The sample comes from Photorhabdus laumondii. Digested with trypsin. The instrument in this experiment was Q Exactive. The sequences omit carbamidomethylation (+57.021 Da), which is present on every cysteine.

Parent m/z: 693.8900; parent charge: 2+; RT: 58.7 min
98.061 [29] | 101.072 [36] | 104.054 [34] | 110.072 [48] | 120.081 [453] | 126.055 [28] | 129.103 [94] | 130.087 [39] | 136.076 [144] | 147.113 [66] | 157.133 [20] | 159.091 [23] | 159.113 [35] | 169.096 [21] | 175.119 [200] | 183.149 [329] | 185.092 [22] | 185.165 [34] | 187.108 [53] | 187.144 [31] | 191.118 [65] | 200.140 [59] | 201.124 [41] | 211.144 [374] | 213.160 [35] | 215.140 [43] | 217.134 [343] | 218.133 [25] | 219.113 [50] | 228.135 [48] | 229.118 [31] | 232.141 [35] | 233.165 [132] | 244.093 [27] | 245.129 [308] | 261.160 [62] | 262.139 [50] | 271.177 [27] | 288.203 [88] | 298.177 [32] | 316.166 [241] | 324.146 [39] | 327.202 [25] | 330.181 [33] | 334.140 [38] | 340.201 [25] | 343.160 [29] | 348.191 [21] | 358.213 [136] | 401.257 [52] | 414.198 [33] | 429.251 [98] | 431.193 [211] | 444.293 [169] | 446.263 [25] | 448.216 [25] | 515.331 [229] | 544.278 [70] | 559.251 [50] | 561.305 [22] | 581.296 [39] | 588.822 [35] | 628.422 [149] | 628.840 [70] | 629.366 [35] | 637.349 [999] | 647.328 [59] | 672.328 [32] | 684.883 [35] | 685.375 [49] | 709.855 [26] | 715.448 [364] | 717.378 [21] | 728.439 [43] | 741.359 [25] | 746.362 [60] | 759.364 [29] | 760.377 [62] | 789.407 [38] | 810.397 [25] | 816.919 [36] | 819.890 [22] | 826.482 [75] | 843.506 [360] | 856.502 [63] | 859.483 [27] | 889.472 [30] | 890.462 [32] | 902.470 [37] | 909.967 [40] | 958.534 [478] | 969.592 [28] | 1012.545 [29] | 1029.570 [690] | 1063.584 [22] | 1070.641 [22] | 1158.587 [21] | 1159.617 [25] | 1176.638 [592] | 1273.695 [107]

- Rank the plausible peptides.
  LPFADQSLAGVLR
Certainty: 0.99

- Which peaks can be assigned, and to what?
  {"101.07": "Imm-Q", "120.08": "Imm-F", "175.12": "y1", "183.15": "a2", "185.17": "internal VL-28", "191.12": "internal FA-28", "201.12": "internal SL", "211.14": "b2", "213.16": "internal VL", "217.13": "internal PF-28", "218.13": "internal PF-28 M+1", "219.11": "internal FA", "228.14": "internal AGV", "244.09": "internal DQ", "245.13": "internal PF", "271.18": "y2-17", "288.20": "y2", "316.17": "internal PFA", "334.14": "internal FAD", "340.20": "b3-18", "358.21": "b3", "401.26": "a4", "429.25": "b4", "431.19": "internal PFAD", "444.29": "y4", "515.33": "y5", "544.28": "b5", "559.25": "internal PFADQ", "588.82": "y11^2", "628.84": "y12-17^2", "637.35": "y12^2", "684.88": "prec-18^2", "685.38": "prec-17^2", "715.45": "y7", "741.36": "b7-18", "759.36": "b7", "826.48": "y8-17", "843.51": "y8", "958.53": "y9", "1012.55": "y10-17", "1029.57": "y10", "1159.62": "y11-17", "1176.64": "y11", "1273.70": "y12"}